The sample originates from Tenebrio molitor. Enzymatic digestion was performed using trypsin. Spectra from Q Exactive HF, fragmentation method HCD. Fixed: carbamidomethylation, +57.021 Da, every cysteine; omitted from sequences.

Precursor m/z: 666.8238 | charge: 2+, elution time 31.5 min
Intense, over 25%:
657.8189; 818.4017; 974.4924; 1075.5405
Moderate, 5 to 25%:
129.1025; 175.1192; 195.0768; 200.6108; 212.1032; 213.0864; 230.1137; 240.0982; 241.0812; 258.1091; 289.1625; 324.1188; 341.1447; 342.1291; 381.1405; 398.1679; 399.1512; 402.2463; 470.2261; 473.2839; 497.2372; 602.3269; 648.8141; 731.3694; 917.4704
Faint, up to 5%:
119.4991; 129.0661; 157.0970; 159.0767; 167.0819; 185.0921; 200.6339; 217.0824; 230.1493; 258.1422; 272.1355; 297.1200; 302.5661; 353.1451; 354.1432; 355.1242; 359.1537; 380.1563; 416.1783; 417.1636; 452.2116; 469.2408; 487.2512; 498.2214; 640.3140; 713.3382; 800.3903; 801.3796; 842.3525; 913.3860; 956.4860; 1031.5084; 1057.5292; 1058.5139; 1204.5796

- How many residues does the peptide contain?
  Its length is 12 residues.

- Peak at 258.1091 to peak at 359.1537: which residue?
  They sit 101.0446 apart, and that matches threonine (T) (residue mass 101.0477).

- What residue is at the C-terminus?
  R, that is, arginine.

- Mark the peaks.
  175.12 is y1 +R | 289.16 is y2 +N | 402.25 is y3 +I | 473.28 is y4 +A | 602.33 is y5 +E | 731.37 is y6 +E | 818.40 is y7 +S | 917.47 is y8 +V | 974.49 is y9 +G | 1075.54 is y10 +T | 1204.58 is y11 +E | 258.11 is b2 +QE | 359.15 is b3 +T | 416.18 is b4 +G | 272.14 is y2-17 | 800.39 is y7-18 | 801.38 is y7-17 | 956.49 is y9-18 | 1057.53 is y10-18 | 1058.51 is y10-17 | 240.10 is b2-18 | 241.08 is b2-17 | 341.14 is b3-18 | 342.13 is b3-17 | 398.17 is b4-18 | 399.15 is b4-17 | 497.24 is b5-18 | 498.22 is b5-17 | 842.35 is b8-18 | 913.39 is b9-18 | 230.11 is a2 | 657.82 is precursor-18^2 | 129.10 is int(GV-28) | 157.10 is int(GV) | 159.08 is int(TG) | 217.08 is int(SE) | 417.16 is int(SEEA)

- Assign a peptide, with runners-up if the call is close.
  1) QETGVSEEAINR (very high)